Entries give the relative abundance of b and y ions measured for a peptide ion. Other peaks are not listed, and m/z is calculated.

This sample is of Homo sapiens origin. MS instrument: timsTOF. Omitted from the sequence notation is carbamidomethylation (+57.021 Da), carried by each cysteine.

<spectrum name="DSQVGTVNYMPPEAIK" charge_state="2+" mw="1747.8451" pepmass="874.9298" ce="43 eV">
<mz>331.12 430.19 588.26 654.38 687.33 785.42 1062.53</mz>
<ab>10000 8359 8359 9404 9253 10000 8359</ab>
<assignment>"b3" "b4" "b6" "y6" "b7" "y7" "y9"</assignment>
</spectrum>

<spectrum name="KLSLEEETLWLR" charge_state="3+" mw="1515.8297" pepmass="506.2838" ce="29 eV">
<mz>288.20 329.22 442.30 474.28 571.34 587.37 688.41 700.39 817.46 829.43 930.48</mz>
<ab>5098 2915 5962 3774 5034 10000 4966 4900 2450 5366 2185</ab>
<assignment>"y2" "b3" "b4" "y3" "b5" "y4" "y5" "b6" "y6" "b7" "b8"</assignment>
</spectrum>

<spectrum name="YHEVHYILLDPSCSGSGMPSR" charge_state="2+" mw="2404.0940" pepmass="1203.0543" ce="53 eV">
<mz>301.13 529.24 829.36 1122.47 1168.61 1283.64 1350.58</mz>
<ab>5054 10000 4841 1053 2842 4211 6841</ab>
<assignment>"b2" "b4" "b6" "y11" "b9" "b10" "y13"</assignment>
</spectrum>

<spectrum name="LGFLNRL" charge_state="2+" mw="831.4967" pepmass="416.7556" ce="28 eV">
<mz>318.18 402.25 431.27 515.33 662.40 719.42</mz>
<ab>3193 4329 2688 7061 10000 3486</ab>
<assignment>"b3" "y3" "b4" "y4" "y5" "y6"</assignment>
</spectrum>

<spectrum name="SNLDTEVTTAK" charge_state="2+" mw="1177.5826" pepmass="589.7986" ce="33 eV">
<mz>315.17 319.20 420.25 519.31 531.24 648.36 660.28 749.40 759.35 864.43 977.51 1032.48</mz>
<ab>3313 523 4011 5293 5293 3896 3081 7095 2966 6045 10000 2267</ab>
<assignment>"b3" "y3" "y4" "y5" "b5" "y6" "b6" "y7" "b7" "y8" "y9" "b10"</assignment>
</spectrum>

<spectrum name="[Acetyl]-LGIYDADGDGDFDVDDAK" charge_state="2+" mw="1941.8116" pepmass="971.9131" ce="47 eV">
<mz>333.18 448.20 547.27 662.30 809.37 962.41 981.42 1096.44 1153.46 1268.49 1339.53 1396.55 1454.56</mz>
<ab>6470 8433 4805 7939 6274 5098 10000 7451 2354 4314 2451 2451 6372</ab>
<assignment>"y3" "y4" "y5" "y6" "y7" "b9" "y9" "y10" "y11" "y12" "y13" "b13" "y14"</assignment>
</spectrum>

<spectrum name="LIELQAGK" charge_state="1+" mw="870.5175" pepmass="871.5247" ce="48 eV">
<mz>356.22 403.23 516.31 597.36 645.36 668.40 725.42 758.44</mz>
<ab>2400 8101 9399 7998 10000 4800 7300 7900</ab>
<assignment>"b3" "y4" "y5" "b5" "y6" "b6" "b7" "y7"</assignment>
</spectrum>

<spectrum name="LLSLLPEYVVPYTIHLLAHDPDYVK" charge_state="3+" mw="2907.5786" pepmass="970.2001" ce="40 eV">
<mz>227.18 314.21 427.29 540.38 621.32 736.35 766.47 891.46 941.00 990.53 1185.11 1241.65 1298.20 1341.71</mz>
<ab>6611 4832 4575 2288 5679 2542 3982 6440 10000 8135 3982 7202 5083 763</ab>
<assignment>"b2" "b3" "b4" "b5" "y5" "y6" "b7" "y15++" "y16++" "y17++" "y20++" "y21++" "y22++" "y23++"</assignment>
</spectrum>

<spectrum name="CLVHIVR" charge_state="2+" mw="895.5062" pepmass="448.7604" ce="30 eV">
<mz>274.12 274.19 387.27 510.25 524.33 623.40 736.48</mz>
<ab>6758 2649 2054 1873 6665 10000 1506</ab>
<assignment>"b2" "y2" "y3" "b4" "y4" "y5" "y6"</assignment>
</spectrum>

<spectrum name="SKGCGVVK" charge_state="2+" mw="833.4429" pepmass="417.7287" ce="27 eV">
<mz>246.18 345.25 402.27 490.21 562.30 589.28 619.32 688.34 747.42</mz>
<ab>8828 3242 10000 5586 3333 7207 8379 4866 3604</ab>
<assignment>"y2" "y3" "y4" "b5" "y5" "b6" "y6" "b7" "y7"</assignment>
</spectrum>

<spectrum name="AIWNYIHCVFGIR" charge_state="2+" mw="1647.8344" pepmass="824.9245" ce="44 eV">
<mz>371.21 485.25 492.29 591.36 648.31 751.39 888.45 898.46 1001.53 1157.56 1164.60 1278.64 1464.72</mz>
<ab>1702 2656 415 3071 4358 6514 10000 374 996 996 2449 457 913</ab>
<assignment>"b3" "b4" "y4" "y5" "b5" "y6" "y7" "b7" "y8" "b9" "y9" "y10" "y11"</assignment>
</spectrum>

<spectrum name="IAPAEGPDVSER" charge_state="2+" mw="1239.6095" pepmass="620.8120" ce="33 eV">
<mz>304.16 353.22 391.19 482.26 490.26 605.29 702.34 759.36 888.41 959.44 1056.50</mz>
<ab>1483 2374 3323 1395 6558 1781 4600 10000 4509 6230 2671</ab>
<assignment>"y2" "b4" "y3" "b5" "y4" "y5" "y6" "y7" "y8" "y9" "y10"</assignment>
</spectrum>